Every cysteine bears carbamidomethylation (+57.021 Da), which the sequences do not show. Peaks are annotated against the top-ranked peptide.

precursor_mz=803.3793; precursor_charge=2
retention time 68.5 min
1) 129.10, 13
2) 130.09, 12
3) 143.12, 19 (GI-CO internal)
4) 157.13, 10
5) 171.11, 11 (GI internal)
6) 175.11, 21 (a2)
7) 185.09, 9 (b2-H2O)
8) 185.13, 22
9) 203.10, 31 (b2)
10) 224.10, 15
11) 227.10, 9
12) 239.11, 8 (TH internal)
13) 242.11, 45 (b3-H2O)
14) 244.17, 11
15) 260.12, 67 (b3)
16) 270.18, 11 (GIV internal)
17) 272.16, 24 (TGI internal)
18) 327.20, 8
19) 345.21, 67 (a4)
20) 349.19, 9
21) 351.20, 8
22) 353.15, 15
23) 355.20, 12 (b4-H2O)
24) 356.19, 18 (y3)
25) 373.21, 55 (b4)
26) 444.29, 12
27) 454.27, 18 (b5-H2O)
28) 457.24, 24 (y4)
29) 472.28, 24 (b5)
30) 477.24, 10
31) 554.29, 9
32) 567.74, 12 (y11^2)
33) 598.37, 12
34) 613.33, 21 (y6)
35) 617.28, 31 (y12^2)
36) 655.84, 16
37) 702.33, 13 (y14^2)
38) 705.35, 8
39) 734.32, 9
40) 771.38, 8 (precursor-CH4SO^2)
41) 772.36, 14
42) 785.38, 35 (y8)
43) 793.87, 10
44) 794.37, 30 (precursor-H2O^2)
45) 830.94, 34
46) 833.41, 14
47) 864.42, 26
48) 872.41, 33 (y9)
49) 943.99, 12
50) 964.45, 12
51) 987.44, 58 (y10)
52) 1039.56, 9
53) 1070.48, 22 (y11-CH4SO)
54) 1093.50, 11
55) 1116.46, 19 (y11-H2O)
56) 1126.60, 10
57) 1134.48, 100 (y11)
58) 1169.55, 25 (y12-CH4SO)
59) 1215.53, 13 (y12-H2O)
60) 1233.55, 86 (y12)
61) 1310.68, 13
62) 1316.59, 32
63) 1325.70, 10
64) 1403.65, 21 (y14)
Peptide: TTGIVM(+15.99)DSGDGVTHTV
Conf.: 99%
PTMs: oxidation on M6 | Elemental formula: C65H108N18O27S | Calculated monoisotopic mass: 1604.7352 Da | Bond coverage: 10 of 15

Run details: The biological source of the sample is Homo sapiens. Conditions of this sample: material: glioblastoma cell line cells. Precursors were fragmented using HCD.